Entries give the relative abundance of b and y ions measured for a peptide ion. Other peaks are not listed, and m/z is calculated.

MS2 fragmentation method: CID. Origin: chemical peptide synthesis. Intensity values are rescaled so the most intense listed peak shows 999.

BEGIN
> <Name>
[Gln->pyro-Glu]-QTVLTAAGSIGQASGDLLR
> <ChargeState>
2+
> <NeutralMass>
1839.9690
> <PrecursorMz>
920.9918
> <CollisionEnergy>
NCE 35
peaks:
288.203: 90 [y2]
312.155: 20 [b3]
401.287: 470 [y3]
425.239: 110 [b4]
458.746: 20 [y9++]
515.288: 20 [y10++]
516.314: 280 [y4]
526.287: 240 [b5]
558.804: 50 [y11++]
573.336: 799 [y5]
587.315: 40 [y12++]
597.324: 330 [b6]
622.833: 30 [y13++]
658.352: 40 [y14++]
660.367: 999 [y6]
668.361: 779 [b7]
708.876: 210 [y15++]
725.383: 789 [b8]
731.405: 809 [y7]
765.418: 400 [y16++]
812.415: 310 [b9]
814.952: 90 [y17++]
859.463: 559 [y8]
865.476: 60 [y18++]
916.485: 130 [y9]
925.499: 120 [b10]
982.520: 330 [b11]
1029.569: 549 [y10]
1110.579: 80 [b12]
1116.601: 380 [y11]
1173.622: 989 [y12]
1181.616: 899 [b13]
1244.659: 589 [y13]
1268.648: 390 [b14]
1315.696: 240 [y14]
1325.670: 30 [b15]
1416.744: 100 [y15]
1440.697: 80 [b16]
1553.781: 160 [b17]
1666.865: 310 [b18]
END

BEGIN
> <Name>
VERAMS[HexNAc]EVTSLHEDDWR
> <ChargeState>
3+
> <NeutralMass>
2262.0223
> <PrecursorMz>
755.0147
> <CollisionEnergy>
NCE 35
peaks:
361.198: 999 [y2]
429.180: 30 [y6++]
476.225: 40 [y3]
591.252: 10 [y4]
629.297: 30 [y10++]
720.295: 50 [y5]
836.896: 10 [b13++]
838.874: 10 [y12++]
857.354: 80 [y6]
894.409: 40 [b14++]
951.923: 959 [b15++]
970.438: 10 [y7]
1057.470: 20 [y8]
1406.683: 10 [b11]
END

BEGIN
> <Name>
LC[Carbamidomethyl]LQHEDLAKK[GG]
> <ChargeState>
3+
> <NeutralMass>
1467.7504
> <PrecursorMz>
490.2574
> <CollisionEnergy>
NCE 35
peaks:
261.156: 60 [y1]
274.122: 210 [b2]
287.190: 10 [y4++]
326.665: 30 [b5++]
387.206: 30 [b3]
389.251: 50 [y2]
391.187: 90 [b6++]
448.700: 90 [b7++]
460.288: 90 [y3]
477.754: 270 [y7++]
505.242: 10 [b8++]
515.265: 10 [b4]
541.783: 60 [y8++]
573.372: 50 [y4]
598.325: 999 [y9++]
604.808: 30 [b10++]
652.324: 30 [b5]
678.340: 889 [y10++]
688.399: 80 [y5]
817.441: 30 [y6]
896.393: 20 [b7]
954.500: 20 [y7]
END

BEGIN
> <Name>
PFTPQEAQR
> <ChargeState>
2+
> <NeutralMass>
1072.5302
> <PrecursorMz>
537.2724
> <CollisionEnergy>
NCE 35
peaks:
175.119: 20 [y1]
245.128: 270 [b2]
303.178: 30 [y2]
346.176: 470 [b3]
364.688: 50 [y6++]
374.215: 50 [y3]
415.212: 220 [y7++]
488.746: 10 [y8++]
503.257: 40 [y4]
631.316: 20 [y5]
700.330: 20 [b6]
728.369: 999 [y6]
829.416: 649 [y7]
899.426: 20 [b8]
976.485: 40 [y8]
END